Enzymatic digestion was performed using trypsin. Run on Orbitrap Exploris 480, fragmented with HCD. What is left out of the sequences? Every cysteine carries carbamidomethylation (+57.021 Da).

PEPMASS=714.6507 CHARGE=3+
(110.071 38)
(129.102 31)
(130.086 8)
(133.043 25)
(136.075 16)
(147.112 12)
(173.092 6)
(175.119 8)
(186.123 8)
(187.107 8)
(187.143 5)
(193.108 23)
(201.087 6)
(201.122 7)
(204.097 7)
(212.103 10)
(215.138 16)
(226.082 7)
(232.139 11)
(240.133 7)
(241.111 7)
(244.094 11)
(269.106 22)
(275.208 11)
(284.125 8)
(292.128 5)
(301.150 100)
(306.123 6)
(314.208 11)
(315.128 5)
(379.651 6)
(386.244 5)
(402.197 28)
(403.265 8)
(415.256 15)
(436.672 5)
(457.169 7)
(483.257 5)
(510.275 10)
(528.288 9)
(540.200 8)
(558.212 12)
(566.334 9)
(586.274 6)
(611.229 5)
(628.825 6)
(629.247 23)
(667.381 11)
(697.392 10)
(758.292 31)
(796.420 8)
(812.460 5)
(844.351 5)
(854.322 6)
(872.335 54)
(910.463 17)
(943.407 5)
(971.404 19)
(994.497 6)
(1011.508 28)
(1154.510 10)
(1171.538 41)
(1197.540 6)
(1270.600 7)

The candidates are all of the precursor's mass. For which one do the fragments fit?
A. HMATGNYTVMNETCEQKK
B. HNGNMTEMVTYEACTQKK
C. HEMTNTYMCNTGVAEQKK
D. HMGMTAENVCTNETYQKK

D, HMGMTAENVCTNETYQKK.

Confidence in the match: 99%
Interpreted peaks:
y1	147.11
y2	275.21
y3	403.27
y4	566.33
y5	667.38
y6	796.42
y7	910.46
y8	1011.51
y9	1171.54
y9++	586.27
y10	1270.60
b2	269.11
b4	457.17
b5	558.21
b6	629.25
b6++	315.13
b7	758.29
b7++	379.65
b8	872.34
b8++	436.67
b9	971.40
y1-H2O	129.10
y1-NH3	130.09
y3-NH3	386.24
y8-NH3	994.50
y9-NH3	1154.51
b5-H2O	540.20
b6-H2O++	306.12
b8-H2O	854.32
a2	241.11
a9	943.41
internal TA	173.09
internal AE	201.09
internal EN-H2O	226.08
internal EN	244.09
internal YQ	292.13
H immonium	110.07
C(cam) immonium	133.04
Y immonium	136.08